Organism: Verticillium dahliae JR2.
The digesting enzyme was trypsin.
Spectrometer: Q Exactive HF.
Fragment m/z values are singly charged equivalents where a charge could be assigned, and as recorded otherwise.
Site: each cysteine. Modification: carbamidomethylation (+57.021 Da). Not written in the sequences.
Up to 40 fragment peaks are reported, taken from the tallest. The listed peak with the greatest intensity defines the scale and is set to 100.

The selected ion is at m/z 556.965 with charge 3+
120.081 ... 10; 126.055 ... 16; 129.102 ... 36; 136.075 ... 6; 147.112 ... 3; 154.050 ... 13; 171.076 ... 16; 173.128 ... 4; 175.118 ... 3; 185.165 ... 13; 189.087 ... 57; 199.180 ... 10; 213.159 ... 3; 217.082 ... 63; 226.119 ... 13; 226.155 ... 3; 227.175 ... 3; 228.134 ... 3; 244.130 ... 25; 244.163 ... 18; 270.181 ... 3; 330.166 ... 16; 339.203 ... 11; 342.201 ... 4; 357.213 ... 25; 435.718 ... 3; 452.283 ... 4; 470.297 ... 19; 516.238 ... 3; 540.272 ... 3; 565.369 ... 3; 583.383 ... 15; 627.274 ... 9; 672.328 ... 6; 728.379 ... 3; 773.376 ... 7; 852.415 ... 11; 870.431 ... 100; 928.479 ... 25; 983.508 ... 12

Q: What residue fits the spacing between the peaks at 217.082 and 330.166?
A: The observed gap, 113.084, agrees with the residue mass of leucine or isoleucine (L/I), 113.084.

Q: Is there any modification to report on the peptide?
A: No.

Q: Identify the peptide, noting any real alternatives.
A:
  SELLDKIPTDQGQPK, very high, 99%

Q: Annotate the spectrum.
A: y_1-H2O+ 129.102, y_1+ 147.112, a_2+ 189.087, internal-LL-CO 199.180, b_2+ 217.082, internal-QP 226.119, y_2-H2O+ 226.155, internal-LL 227.175, internal-DK 244.130, y_2+ 244.163, b_3+ 330.166, internal-LLD 342.201, internal-LDK 357.213, y_8++ 435.718, internal-LLDK 470.297, b_5-H2O+ 540.272, internal-PTDQGQ 627.274, y_6+ 672.328, y_7+ 773.376, y_8-H2O+ 852.415, y_8+ 870.431, y_9+ 983.508